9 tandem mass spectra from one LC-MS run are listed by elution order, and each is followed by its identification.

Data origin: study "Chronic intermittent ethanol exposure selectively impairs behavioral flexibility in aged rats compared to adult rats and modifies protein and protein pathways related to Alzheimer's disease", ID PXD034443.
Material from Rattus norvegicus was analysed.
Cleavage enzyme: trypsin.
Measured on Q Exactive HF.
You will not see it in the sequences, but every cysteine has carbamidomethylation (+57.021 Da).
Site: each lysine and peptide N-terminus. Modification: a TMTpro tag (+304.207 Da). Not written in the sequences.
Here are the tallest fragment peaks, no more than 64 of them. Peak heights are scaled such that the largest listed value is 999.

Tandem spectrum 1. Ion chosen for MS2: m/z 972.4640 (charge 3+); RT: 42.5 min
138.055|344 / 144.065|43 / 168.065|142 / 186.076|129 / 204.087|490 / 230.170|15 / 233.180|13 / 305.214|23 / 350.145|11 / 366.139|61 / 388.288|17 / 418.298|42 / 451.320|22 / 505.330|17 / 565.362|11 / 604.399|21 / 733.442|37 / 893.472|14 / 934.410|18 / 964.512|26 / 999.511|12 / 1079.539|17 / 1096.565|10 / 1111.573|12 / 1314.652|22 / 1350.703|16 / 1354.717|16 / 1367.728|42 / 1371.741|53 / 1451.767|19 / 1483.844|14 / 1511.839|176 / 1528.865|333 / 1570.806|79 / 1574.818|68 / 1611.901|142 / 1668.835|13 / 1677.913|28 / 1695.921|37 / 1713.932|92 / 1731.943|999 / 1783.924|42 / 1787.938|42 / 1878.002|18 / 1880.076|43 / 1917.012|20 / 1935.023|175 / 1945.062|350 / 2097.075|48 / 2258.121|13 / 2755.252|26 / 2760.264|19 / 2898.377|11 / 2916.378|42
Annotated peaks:
- y1 +K, 451.320
- y2 +N, 565.362
- y7, 1111.573
- b1 +L, 418.298
- b2 +S, 505.330
- b3 +V, 604.399
- b4 +E, 733.442
- b5 +C, 893.472
- b6 +A, 964.512
- ox HexNAc fragment, 138.055
- ox HexNAc fragment, 144.065
- ox HexNAc-2H2O, 168.065
- ox HexNAc-H2O, 186.076
- ox HexNAc, 204.087
- ox HexHexNAc, 366.139
- Y0, 1528.865
- Y1, 1731.943
- Y2, 1935.023
- Y3, 2097.075
- whole tag, 305.214
Potential peptides:
- LSVECANK with an N-glycan of about 1387 Da, composition not settled	high

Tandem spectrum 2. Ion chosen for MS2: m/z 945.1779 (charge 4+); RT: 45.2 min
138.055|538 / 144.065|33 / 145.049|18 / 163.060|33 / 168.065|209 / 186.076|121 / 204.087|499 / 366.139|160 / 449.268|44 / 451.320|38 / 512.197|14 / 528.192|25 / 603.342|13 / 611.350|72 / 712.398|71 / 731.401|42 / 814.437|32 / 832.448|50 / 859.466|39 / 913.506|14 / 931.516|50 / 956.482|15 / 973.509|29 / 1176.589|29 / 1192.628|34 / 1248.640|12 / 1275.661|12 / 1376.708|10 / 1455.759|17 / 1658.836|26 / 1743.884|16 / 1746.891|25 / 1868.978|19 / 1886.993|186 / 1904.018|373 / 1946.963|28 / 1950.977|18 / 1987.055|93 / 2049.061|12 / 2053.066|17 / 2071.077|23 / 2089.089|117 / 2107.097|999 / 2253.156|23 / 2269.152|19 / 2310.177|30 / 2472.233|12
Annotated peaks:
- y1 +K, 451.320
- y2 +C, 611.350
- y3 +T, 712.398
- y4 +F, 859.466
- y5 +N, 973.509
- y10, 1455.759
- b2 +GS, 449.268
- b4 +PG, 603.342
- b5 +Q, 731.401
- b6 +T, 832.448
- b7 +V, 931.516
- b9 +NF, 1192.628
- y5-NH3, 956.482
- b6-H2O, 814.437
- b7-H2O, 913.506
- b10-H2O, 1275.661
- ox HexNAc fragment, 138.055
- ox HexNAc fragment, 144.065
- ox HexNAc-2H2O, 168.065
- ox HexNAc-H2O, 186.076
- ox HexNAc, 204.087
- ox HexHexNAc, 366.139
- ox HexHexNAcFuc, 512.197
- ox Hex2HexNAc, 528.192
- Y0, 1904.018
- Y1, 2107.097
- Y1+Fuc, 2253.156
- Y2, 2310.177
- Y3, 2472.233
Potential peptides:
- GSPGQTVNFTCK, glycosylated (about 1874 Da of glycan, composition uncertain)	high

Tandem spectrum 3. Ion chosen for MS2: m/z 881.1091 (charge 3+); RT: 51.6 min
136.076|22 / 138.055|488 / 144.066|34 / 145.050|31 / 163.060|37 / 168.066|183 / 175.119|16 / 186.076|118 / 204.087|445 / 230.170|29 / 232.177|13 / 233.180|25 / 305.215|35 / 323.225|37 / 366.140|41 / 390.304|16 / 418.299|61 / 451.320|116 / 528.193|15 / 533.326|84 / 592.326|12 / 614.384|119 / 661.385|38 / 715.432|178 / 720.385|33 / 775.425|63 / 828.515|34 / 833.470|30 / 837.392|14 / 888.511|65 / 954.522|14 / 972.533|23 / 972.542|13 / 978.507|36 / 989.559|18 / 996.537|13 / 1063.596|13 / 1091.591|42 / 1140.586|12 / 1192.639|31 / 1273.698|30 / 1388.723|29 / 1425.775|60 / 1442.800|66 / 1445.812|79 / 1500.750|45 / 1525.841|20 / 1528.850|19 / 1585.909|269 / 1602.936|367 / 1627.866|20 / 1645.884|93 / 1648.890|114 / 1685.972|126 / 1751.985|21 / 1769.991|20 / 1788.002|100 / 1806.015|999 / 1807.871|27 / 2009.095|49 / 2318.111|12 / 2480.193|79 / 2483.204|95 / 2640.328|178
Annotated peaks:
- y1 +K, 451.320
- y2 +Y, 614.384
- y3 +T, 715.432
- y4 +I, 828.515
- b1 +I, 418.299
- b2 +D, 533.326
- b3 +Q, 661.385
- b4 +N, 775.425
- b5 +I, 888.511
- b6 +T, 989.559
- b6-NH3, 972.533
- a1, 390.304
- ox HexNAc fragment, 138.055
- ox HexNAc fragment, 144.066
- ox HexNAc-2H2O, 168.066
- ox HexNAc-H2O, 186.076
- ox HexNAc, 204.087
- ox HexHexNAc, 366.140
- ox Hex2HexNAc, 528.193
- Y0, 1602.936
- Y1, 1806.015
- Y2, 2009.095
- Y immonium, 136.076
- whole tag, 305.215
Potential peptides:
- IDQNITYK, glycosylated (about 1038 Da of glycan, composition uncertain)	high

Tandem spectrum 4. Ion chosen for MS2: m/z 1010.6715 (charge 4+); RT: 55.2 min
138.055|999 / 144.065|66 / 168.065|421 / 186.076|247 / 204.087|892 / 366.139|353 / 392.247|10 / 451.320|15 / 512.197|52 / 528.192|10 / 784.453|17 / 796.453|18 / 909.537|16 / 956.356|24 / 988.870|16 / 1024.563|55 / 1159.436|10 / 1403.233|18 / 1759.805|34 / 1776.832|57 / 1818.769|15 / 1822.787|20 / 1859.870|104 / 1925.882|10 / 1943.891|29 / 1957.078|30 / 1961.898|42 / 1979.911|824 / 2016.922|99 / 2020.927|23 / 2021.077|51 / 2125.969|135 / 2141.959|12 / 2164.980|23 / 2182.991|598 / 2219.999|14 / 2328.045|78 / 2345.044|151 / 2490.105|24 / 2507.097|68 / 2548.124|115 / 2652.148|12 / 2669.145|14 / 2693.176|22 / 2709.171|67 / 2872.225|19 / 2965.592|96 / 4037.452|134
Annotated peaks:
- b1 +S, 392.247
- b5, 796.453
- b6 +L, 909.537
- b7 +D, 1024.563
- ox HexNAc fragment, 138.055
- ox HexNAc fragment, 144.065
- ox HexNAc-2H2O, 168.065
- ox HexNAc-H2O, 186.076
- ox HexNAc, 204.087
- ox HexHexNAc, 366.139
- ox HexHexNAcFuc, 512.197
- ox Hex2HexNAc, 528.192
- Y0, 1776.832
- Y1, 1979.911
- Y1+Fuc, 2125.969
- Y2, 2182.991
- Y3, 2345.044
- Y4, 2507.097
- Y5, 2669.145
Potential peptides:
- SFSGLLDCGNCSR carrying about 2263 Da of N-glycan of unsettled composition	high

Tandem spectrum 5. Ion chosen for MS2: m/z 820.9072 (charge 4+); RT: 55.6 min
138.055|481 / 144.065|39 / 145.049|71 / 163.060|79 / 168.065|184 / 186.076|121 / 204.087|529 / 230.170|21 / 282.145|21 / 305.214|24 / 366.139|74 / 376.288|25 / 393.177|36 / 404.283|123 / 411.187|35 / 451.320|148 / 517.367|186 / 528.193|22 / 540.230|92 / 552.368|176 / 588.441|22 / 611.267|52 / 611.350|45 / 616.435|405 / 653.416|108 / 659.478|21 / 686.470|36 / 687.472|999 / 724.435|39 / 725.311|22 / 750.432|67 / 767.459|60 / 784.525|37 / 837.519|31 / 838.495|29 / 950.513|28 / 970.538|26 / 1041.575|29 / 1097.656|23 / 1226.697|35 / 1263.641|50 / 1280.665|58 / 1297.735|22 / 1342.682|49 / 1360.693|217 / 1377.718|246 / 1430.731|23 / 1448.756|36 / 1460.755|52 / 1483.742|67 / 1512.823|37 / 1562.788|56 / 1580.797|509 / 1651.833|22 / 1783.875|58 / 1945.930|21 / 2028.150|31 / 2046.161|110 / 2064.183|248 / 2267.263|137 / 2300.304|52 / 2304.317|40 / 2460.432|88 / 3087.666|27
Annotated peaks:
- y1 +K, 451.320
- y2 +T, 552.368
- y3 +T, 653.416
- y4 +N, 767.459
- y5 +A, 838.495
- y9, 1280.665
- y10 +P, 1377.718
- y11 +A, 1448.756
- b1 +V, 404.283
- b2 +L, 517.367
- b3 +V, 616.435
- b4 +A, 687.472
- b5 +P, 784.525
- b8 +PSE, 1097.656
- b9 +E, 1226.697
- b10 +A, 1297.735
- b12 +NT, 1512.823
- y4-NH3, 750.432
- y6-NH3, 950.513
- y9-NH3, 1263.641
- y10-NH3, 1360.693
- a1, 376.288
- a3, 588.441
- a4, 659.478
- ox HexNAc fragment, 138.055
- ox HexNAc fragment, 144.065
- ox HexNAc-2H2O, 168.065
- ox HexNAc-H2O, 186.076
- ox HexNAc, 204.087
- ox HexHexNAc, 366.139
- ox Hex2HexNAc, 528.193
- Y0, 2064.183
- Y1, 2267.263
- int(PPS), 282.145
- int(PPSE), 411.187
- int(PPSEE), 540.230
- int(PPSEEA), 611.267
- whole tag, 305.214
Potential peptides:
- VLVAPPSEEAN[Glycan:HexNAc2Hex5]TTK	high

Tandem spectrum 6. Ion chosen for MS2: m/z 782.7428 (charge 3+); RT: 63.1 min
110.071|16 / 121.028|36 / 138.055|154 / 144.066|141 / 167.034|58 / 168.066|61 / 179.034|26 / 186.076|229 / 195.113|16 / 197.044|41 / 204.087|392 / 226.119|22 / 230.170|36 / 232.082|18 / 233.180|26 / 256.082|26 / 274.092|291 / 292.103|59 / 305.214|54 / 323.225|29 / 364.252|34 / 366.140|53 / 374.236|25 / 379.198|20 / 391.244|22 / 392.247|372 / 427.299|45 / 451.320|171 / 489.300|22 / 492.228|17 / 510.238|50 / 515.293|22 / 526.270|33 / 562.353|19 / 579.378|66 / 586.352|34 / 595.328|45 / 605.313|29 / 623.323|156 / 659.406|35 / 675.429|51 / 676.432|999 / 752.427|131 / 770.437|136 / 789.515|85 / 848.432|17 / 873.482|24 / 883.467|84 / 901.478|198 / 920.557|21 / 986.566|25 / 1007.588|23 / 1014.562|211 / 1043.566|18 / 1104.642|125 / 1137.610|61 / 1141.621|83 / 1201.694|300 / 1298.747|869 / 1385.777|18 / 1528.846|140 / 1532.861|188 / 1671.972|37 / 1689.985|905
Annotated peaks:
- y1 +K, 451.320
- y2 +Q, 579.378
- y3 +P, 676.432
- y4 +L, 789.515
- y5 +M, 920.557
- y6 +S, 1007.588
- y7 +P, 1104.642
- y8 +P, 1201.694
- y9 +P, 1298.747
- b1 +S, 392.247
- b2 +P, 489.300
- b3 +P, 586.352
- b5 +PS, 770.437
- b6 +M, 901.478
- b7 +L, 1014.562
- y2-NH3, 562.353
- y3-NH3, 659.406
- b5-H2O, 752.427
- b6-H2O, 883.467
- a1, 364.252
- a6, 873.482
- a7, 986.566
- ox HexNAc fragment, 138.055
- ox HexNAc fragment, 144.066
- ox HexNAc-2H2O, 168.066
- ox HexNAc-H2O, 186.076
- ox HexNAc, 204.087
- ox NeuAc-H2O, 274.092
- ox NeuAc, 292.103
- ox HexHexNAc, 366.140
- Y0, 1689.985
- int(PP), 195.113
- int(PQ), 226.119
- int(PPPS), 379.198
- int(PPPSM), 510.238
- int(PPSML), 526.270
- int(PPPSML), 623.323
- whole tag, 305.214
Potential peptides:
- SPPPSMLPQK plus O-linked sugar of composition HexNAc1Hex1NeuAc1 (+656.228 Da), site not determined	high

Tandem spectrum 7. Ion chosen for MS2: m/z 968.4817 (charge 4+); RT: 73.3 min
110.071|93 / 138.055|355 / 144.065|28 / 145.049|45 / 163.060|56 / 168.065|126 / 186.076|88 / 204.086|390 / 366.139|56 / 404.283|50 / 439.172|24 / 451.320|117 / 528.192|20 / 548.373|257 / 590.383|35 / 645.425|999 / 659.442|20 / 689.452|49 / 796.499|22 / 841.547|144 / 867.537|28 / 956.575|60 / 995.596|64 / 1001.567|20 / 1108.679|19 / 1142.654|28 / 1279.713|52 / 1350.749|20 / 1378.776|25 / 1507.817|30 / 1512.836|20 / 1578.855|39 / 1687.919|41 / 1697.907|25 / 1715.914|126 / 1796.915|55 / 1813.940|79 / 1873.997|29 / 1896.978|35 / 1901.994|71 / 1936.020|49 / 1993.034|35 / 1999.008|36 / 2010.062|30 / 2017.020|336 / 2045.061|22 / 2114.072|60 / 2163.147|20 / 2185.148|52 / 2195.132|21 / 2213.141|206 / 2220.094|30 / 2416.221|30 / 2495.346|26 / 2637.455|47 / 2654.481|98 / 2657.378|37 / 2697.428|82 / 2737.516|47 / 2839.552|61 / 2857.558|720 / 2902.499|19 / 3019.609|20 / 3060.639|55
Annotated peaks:
- y1 +K, 451.320
- y2 +P, 548.373
- y3 +P, 645.425
- y5 +PV, 841.547
- y6 +D, 956.575
- y7 +W, 1142.654
- y8 +H, 1279.713
- y9 +A, 1350.749
- b1 +V, 404.283
- b3 +SV, 590.383
- b4 +V, 689.452
- b12, 1512.836
- b14 +WD, 1813.940
- b16 +PV, 2010.062
- b14-NH3, 1796.915
- b16-NH3, 1993.034
- ox HexNAc fragment, 138.055
- ox HexNAc fragment, 144.065
- ox HexNAc-2H2O, 168.065
- ox HexNAc-H2O, 186.076
- ox HexNAc, 204.086
- ox HexHexNAc, 366.139
- ox Hex2HexNAc, 528.192
- Y0, 2654.481
- Y1, 2857.558
- Y2, 3060.639
- int(HWD), 439.172
- H immonium, 110.071
Potential peptides:
- VSVVN[Glycan:HexNAc2Hex5]STLAEAHWDPVPPK	high

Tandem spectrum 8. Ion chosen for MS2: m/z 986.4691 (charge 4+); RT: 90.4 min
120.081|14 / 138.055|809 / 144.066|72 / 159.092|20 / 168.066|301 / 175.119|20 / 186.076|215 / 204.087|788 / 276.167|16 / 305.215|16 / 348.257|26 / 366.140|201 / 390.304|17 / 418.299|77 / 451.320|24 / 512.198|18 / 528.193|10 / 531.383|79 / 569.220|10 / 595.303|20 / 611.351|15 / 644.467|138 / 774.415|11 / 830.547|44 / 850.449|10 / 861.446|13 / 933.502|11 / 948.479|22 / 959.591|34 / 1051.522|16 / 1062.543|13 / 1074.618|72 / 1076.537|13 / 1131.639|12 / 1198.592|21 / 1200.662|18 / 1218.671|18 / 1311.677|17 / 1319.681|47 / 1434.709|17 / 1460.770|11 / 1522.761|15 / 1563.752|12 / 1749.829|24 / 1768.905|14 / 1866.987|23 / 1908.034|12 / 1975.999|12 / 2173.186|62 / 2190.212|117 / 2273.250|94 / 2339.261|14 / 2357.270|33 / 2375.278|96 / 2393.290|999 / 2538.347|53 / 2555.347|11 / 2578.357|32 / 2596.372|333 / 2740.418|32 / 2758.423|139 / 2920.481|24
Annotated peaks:
- y1 +R, 175.119
- y2 +T, 276.167
- b1 +I, 418.299
- b2 +L, 531.383
- b3 +I, 644.467
- b4 +W, 830.547
- b5 +E, 959.591
- b6 +D, 1074.618
- b7 +G, 1131.639
- b8 +S, 1218.671
- b8-H2O, 1200.662
- a1, 390.304
- ox HexNAc fragment, 138.055
- ox HexNAc fragment, 144.066
- ox HexNAc-2H2O, 168.066
- ox HexNAc-H2O, 186.076
- ox HexNAc, 204.087
- ox HexHexNAc, 366.140
- ox HexHexNAcFuc, 512.198
- ox Hex2HexNAc, 528.193
- Y0, 2190.212
- Y1, 2393.290
- Y2, 2596.372
- Y3, 2758.423
- Y4, 2920.481
- W immonium, 159.092
- whole tag, 305.215
Potential peptides:
- ILIWEDGSLEINNITR with an N-glycan of about 1753 Da, composition not settled	high

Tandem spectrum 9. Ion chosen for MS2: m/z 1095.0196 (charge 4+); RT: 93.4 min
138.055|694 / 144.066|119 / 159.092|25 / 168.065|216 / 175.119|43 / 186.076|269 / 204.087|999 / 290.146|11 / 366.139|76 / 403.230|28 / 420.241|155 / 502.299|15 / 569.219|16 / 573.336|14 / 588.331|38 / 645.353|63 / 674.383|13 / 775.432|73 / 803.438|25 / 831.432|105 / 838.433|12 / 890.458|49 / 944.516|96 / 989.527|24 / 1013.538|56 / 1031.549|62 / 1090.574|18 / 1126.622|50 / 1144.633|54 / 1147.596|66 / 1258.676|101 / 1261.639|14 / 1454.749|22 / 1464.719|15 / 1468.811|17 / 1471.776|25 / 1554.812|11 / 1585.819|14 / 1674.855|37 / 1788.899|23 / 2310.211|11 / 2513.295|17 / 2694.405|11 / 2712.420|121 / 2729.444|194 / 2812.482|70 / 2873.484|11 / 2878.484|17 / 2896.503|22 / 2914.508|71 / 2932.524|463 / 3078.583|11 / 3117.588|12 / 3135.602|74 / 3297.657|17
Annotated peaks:
- y1 +R, 175.119
- y2 +D, 290.146
- y3 +L, 403.230
- y4 +V, 502.299
- y5 +A, 573.336
- y6 +T, 674.383
- y7 +T, 775.432
- y8 +D, 890.458
- y9 +V, 989.527
- y10 +T, 1090.574
- y11 +G, 1147.596
- y12 +N, 1261.639
- y14 +PI, 1471.776
- y15 +N, 1585.819
- y22, 2310.211
- b1 +D, 420.241
- b3 +PA, 588.331
- b4 +G, 645.353
- b5 +W, 831.432
- b6 +L, 944.516
- b7 +S, 1031.549
- b8 +I, 1144.633
- b9 +N, 1258.676
- b11 +PI, 1468.811
- y14-NH3, 1454.749
- b7-H2O, 1013.538
- b8-H2O, 1126.622
- a5, 803.438
- ox HexNAc fragment, 138.055
- ox HexNAc fragment, 144.066
- ox HexNAc-2H2O, 168.065
- ox HexNAc-H2O, 186.076
- ox HexNAc, 204.087
- ox HexHexNAc, 366.139
- Y0, 2729.444
- Y1, 2932.524
- Y1+Fuc, 3078.583
- Y2, 3135.602
- Y3, 3297.657
- W immonium, 159.092
Potential peptides:
- DPAGWLSINPIN[Glycan:HexNAc5Hex3Fuc1]GTVDTTAVLDR	high